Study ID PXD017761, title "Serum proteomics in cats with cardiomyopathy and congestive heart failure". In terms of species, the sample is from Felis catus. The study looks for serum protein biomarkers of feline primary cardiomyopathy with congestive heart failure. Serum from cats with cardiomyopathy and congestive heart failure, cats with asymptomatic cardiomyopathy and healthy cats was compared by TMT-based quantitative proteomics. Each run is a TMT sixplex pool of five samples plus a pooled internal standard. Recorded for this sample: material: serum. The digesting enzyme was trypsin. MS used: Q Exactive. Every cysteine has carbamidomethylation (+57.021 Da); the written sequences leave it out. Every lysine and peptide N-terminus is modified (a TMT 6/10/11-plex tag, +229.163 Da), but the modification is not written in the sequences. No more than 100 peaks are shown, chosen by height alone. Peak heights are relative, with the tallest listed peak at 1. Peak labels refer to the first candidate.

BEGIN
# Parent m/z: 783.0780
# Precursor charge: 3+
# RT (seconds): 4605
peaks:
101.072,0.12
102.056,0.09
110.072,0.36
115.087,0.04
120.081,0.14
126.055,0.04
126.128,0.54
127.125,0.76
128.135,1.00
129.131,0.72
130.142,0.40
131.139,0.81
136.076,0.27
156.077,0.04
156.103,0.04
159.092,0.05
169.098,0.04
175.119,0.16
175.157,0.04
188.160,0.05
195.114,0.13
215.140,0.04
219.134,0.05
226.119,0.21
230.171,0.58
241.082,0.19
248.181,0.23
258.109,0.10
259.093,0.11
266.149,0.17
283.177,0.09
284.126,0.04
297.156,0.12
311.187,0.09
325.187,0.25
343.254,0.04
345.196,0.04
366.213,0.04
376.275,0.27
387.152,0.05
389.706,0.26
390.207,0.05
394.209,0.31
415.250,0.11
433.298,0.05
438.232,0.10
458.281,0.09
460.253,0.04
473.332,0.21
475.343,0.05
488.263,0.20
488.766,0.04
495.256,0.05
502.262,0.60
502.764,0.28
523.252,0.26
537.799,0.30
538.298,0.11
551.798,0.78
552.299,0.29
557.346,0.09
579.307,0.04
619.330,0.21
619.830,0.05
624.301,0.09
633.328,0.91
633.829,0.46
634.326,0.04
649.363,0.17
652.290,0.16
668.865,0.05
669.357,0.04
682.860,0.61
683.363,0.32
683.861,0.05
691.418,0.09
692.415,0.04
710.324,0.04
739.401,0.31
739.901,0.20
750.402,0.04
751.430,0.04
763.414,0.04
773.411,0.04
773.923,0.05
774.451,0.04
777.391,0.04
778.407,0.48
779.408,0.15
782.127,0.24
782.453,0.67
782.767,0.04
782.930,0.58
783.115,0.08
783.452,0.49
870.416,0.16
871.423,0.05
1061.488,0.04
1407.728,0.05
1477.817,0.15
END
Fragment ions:
* 219.134 = y2
* 870.416 = y8
* 415.250 = b2
* 649.363 = b4
* 325.187 = b4 2+
* 778.407 = b5
* 389.706 = b5 2+
* 438.232 = b6 2+
* 502.262 = b7 2+
* 551.798 = b8 2+
* 633.328 = b9 2+
* 682.860 = b10 2+
* 1477.817 = b11
* 739.401 = b11 2+
* 777.391 = parent-NH3 3+
* 169.098 = int PA
* 195.114 = int PP
* 226.119 = int QP
* 241.082 = int EE-H2O
* 258.109 = int QE
* 259.093 = int EE
* 266.149 = int PPA
* 297.156 = int PAQ
* 387.152 = int QEE
* 394.209 = int PPAQ
* 523.252 = int PPAQE
* 652.290 = int PPAQEE
* 101.072 = Imm-Q
* 102.056 = Imm-E
* 110.072 = Imm-H
* 136.076 = Imm-Y
* 230.171 = tag ion
* 126.128 = tag reporter
* 127.125 = tag reporter
* 128.135 = tag reporter
* 129.131 = tag reporter
* 130.142 = tag reporter
* 131.139 = tag reporter
* 390.207 = b5 2+ isotope
* 502.764 = b7 2+ isotope
* 552.299 = b8 2+ isotope
* 633.829 = b9 2+ isotope
* 634.326 = b9 2+ 2nd isotope
* 683.363 = b10 2+ isotope
* 683.861 = b10 2+ 2nd isotope
* 739.901 = b11 2+ isotope
* 779.408 = b5 isotope
* 871.423 = y8 isotope
Sequences that fit:
1. GQPHEPQVYVLPPAQEELS: 99%
Modified residues: only the fixed ones
Precursor error: +2.7 ppm
Matched intensity: 71%
Bonds covered: 10 of 18